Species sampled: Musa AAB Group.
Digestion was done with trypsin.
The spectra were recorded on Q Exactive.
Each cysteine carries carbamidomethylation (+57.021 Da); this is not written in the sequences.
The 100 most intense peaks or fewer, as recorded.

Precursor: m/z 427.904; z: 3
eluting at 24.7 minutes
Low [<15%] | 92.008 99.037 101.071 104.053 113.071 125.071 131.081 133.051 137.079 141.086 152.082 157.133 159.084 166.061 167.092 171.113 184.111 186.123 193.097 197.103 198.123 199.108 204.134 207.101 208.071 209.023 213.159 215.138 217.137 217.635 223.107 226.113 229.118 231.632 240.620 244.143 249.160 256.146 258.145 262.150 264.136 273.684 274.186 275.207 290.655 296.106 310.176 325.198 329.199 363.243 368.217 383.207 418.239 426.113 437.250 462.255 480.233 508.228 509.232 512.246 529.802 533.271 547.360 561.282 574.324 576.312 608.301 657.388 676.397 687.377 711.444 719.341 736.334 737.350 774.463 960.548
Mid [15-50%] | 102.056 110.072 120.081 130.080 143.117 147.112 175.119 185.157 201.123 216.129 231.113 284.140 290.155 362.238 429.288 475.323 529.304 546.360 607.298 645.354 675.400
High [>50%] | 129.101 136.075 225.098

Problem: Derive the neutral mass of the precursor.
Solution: (m/z − 1.00728) × 3 = 1280.690 Da.

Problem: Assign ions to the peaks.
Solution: 147.112 y1 +K, 275.207 y2 +K, 362.238 y3 +S, 475.323 y4 +I, 546.360 y5 +A, 273.684 y5²⁺, 675.400 y6 +E, 774.463 y7 +V, 960.548 y8 +W, 529.304 y9²⁺ +P, 225.098 b2 +SH, 508.228 b4 +PW, 607.298 b5 +V, 736.334 b6 +E, 129.101 y1-H2O, 657.388 y6-H2O, 329.199 y6-H2O²⁺, 197.103 a2, 480.233 a4, 383.207 internal-PWV, 512.246 internal-PWVE, 102.056 E immonium, 110.072 H immonium, 363.243 y3 isotope, 509.232 b4 isotope, 529.802 y9²⁺ isotope, 547.360 y5 isotope, 608.301 b5 isotope, 676.397 y6 isotope

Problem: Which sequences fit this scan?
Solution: SHPWVEAISKK
Est. probability: 0.99

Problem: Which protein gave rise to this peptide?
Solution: 2-hydroxyacyl-CoA lyase (GSMUA_297910.1, A0A804HTZ1, Musa acuminata), residues 344 to 354 (not unique: other genes encoding it, 2).

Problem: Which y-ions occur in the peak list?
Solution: y1, y2, y3, y4, y5, y6, y7, y8 and y9.

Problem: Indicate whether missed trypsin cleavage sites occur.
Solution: 1 missed: after K10.